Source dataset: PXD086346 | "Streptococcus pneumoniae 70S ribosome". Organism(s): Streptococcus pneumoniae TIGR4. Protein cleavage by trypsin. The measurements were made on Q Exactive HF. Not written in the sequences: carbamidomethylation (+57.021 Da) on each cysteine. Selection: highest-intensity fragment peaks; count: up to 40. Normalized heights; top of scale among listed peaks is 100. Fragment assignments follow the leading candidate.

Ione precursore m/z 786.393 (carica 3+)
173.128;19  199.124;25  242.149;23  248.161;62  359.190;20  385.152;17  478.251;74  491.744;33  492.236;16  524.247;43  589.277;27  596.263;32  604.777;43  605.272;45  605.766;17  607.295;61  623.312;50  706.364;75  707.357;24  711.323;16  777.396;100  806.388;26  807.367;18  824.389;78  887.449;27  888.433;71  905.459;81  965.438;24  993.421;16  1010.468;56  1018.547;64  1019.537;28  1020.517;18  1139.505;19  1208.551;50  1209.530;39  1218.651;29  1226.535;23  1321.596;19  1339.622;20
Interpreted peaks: y2 +TK at 248.161; y4 +TE at 478.251; y5 +E at 607.295; y6 +V at 706.364; y7 +A at 777.396; y8 +Q at 905.459; y9 +I at 1018.547; y11 +SL at 1218.651; b5 at 524.247; b6 +V at 623.312; b8 +SN at 824.389; b9 +W at 1010.468; b10 +E at 1139.505; b11 +S at 1226.535; b12 +L at 1339.622; y3-18 at 359.190; y5-18 at 589.277; y8-18 at 887.449; y8-17 at 888.433; b8-18 at 806.388; b8-17 at 807.367; b11-18 at 1208.551; b11-17 at 1209.530; b11-18^2+ at 604.777; b11-17^2+ at 605.272; b12-18 at 1321.596; int(IQ) at 242.149
Peptide call: IGSHEVSNWESLIQAVETETK
Reliability: near certain
PTMs: none
Monoisotopic mass: 2356.1547 Da
Explained intensity: 81%
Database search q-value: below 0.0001
From protein: Putative zinc metalloprotease SP_0263 (SP_0263, Q97SR2)
Protein positions: 227-247
Taxon: Streptococcus pneumoniae
Neutral mass: 2356.157 Da
Order not shown by the fragments: I1-E5, S7-N8, T18-E19, T20-K21